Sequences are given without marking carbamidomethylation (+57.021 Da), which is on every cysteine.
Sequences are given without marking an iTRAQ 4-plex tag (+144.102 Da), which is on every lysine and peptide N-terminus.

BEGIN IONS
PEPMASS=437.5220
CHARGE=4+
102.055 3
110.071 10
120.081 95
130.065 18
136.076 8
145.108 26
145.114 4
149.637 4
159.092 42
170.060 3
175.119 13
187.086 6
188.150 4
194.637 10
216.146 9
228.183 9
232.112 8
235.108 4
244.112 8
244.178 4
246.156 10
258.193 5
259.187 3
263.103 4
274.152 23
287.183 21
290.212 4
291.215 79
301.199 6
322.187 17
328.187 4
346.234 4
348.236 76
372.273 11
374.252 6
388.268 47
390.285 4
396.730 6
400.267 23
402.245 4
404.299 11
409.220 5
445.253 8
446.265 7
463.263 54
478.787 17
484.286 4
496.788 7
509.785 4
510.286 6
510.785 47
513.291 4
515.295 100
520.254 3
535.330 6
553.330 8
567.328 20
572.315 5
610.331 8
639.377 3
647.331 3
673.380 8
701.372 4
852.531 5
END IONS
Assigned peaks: 291.22 [y1 +K] | 388.27 [y2 +P] | 194.64 [y2^2] | 258.19 [b1 +L] | 520.25 [b3 +M(ox)D] | 396.73 [b4^2 +K] | 446.27 [b5^2 +V] | 510.79 [b6^2 +E] | 567.33 [b7^2 +L] | 102.06 [imm E] | 145.11 [cleaved tag]
Leading candidate: LM(ox)DKVELLLPK
Chance of being right: 99%
Other candidates: n/a
Modified residues: oxidation on M2; Calculated monoisotopic mass: 1746.0690 Da; Mass error: -5.8 ppm; Bonds covered: 8 of 10; Protein match: Mitochondrial pyruvate carrier 2 (Mpc2, Q9D023); Organism: Mus musculus; Precursor neutral mass: 1746.059 Da; Residues whose order the peaks leave open: M2-D3

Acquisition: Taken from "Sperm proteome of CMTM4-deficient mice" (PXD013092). In terms of species, the sample is from Mus musculus. Conditions of this sample: material: sperm; itraq mix: Cmtm4 knockout and wild type. Proteins were proteolysed with trypsin. The peptides were measured on Q Exactive.